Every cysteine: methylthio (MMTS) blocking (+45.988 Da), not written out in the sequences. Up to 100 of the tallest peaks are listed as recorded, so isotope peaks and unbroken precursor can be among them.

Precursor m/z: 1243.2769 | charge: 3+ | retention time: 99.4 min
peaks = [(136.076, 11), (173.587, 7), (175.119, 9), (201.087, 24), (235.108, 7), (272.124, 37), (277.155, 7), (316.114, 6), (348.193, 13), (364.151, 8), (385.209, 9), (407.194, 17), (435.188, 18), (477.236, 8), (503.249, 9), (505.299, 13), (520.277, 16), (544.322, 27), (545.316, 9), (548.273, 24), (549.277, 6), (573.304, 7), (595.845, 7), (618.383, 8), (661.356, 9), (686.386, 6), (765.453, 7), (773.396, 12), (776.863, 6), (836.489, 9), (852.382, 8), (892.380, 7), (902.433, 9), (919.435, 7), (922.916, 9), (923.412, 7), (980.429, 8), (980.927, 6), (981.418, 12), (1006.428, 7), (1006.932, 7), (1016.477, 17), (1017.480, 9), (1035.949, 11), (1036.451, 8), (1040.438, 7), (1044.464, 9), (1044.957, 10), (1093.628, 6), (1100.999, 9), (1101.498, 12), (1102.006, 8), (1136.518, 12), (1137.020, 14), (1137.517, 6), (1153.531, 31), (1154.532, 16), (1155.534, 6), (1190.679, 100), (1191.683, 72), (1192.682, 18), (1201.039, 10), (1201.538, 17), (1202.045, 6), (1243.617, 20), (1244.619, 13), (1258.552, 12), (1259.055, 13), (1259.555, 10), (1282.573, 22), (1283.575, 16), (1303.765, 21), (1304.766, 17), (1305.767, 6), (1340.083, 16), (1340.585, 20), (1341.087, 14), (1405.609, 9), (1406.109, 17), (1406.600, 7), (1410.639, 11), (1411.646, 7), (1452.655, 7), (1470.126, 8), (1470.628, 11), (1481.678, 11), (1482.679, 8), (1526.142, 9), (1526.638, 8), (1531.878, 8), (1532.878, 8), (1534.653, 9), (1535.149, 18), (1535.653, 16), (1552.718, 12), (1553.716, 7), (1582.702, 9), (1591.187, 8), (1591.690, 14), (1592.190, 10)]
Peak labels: 505.299 is y5, 618.383 is y6 +I, 765.453 is y7 +F, 836.489 is y8 +A, 1093.628 is y11 +SGL, 1190.679 is y12 +P, 595.845 is y12^2, 1303.765 is y13 +L, 1531.878 is y15 +DI, 1040.438 is b9, 1153.531 is b10 +I, 1282.573 is b11 +E, 1452.655 is b13 +GL, 348.193 is FIS internal, 573.304 is PSGLAF internal, 1154.532 is b10 isotope, 1155.534 is b10 2nd isotope, 1191.683 is y12 isotope, 1192.682 is y12 2nd isotope, 1283.575 is b11 isotope, 1304.766 is y13 isotope, 1305.767 is y13 2nd isotope, 1532.878 is y15 isotope
Top candidate: ATEPQNCHLIEGLENGSEDIDILPSGLAFISTGLK
Est. probability: 99%
Mods: only the fixed ones
Intensity explained: 33%
Backbone bonds with an ion: 12 of 34
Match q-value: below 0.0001
Protein match: Serum paraoxonase/lactonase 3 (Pon3, Q62087)
Observed mass: 3726.809 Da
Residues whose order the peaks leave open: A1-L9, G12-L13, E14-I20, D21-I22, S25-L27, S31-K35
Likely co-fragmented peptide: AEAYLIEEMYDEAIQDYEAAQEHNENDQQIR [z=3] - 175.119 is y1, 201.087 is b2, 272.124 is b3, 435.188 is b4, 544.322 is y4, 548.273 is b5, 661.356 is b6, 773.396 is y6, 902.433 is y7, 1016.477 is y8, 1410.639 is y11, 1481.678 is y12, 1552.718 is y13

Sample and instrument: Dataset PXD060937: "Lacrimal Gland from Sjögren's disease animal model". Species sampled: Mus musculus. Protease used: trypsin. Spectra were acquired by HCD fragmentation; the instrument was Orbitrap Fusion ETD.